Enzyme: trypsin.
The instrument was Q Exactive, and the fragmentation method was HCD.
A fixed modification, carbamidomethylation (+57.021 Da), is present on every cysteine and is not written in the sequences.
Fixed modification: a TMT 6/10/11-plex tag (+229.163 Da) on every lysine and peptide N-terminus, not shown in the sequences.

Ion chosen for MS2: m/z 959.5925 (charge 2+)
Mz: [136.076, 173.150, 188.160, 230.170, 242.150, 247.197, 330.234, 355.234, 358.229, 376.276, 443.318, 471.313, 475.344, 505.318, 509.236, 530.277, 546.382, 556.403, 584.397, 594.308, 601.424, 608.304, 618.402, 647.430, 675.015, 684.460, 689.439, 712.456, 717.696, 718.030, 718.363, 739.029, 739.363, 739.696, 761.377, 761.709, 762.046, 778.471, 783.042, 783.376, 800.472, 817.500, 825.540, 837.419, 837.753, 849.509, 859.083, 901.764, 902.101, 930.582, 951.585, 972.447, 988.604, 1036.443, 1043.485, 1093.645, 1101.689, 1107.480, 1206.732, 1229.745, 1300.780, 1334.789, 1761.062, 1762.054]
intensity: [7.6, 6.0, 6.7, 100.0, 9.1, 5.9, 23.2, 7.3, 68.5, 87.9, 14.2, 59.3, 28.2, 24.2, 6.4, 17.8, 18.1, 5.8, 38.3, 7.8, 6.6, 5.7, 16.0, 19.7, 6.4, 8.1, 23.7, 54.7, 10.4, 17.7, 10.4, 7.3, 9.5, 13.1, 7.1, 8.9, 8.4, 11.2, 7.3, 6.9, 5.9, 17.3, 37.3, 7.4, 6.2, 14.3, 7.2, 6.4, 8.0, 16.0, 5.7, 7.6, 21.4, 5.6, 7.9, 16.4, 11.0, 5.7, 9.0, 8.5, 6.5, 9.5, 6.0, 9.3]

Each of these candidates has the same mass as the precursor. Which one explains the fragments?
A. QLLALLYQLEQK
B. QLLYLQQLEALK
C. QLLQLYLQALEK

The peptide is QLLQLYLQALEK (C). A count of matched b and y ions gives 5 for A, 9 for B and 18 for C.

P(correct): 0.99
Matched peaks:
immonium Y 136.08
tag ion 230.17
internal-LQ 242.15
a_1 330.23
internal-LLQ 355.23
b_1 358.23
y_1 376.28
a_2 443.32
b_2 471.31
y_2 505.32
a_3 556.40
b_3 584.40
y_3 618.40
a_4 684.46
y_4 689.44
b_4 712.46
y_5-17 800.47
y_5 817.50
b_5 825.54
y_6 930.58
b_6 988.60
y_7 1093.65
b_7 1101.69
y_8 1206.73
b_8 1229.75
b_9 1300.78
y_9 1334.79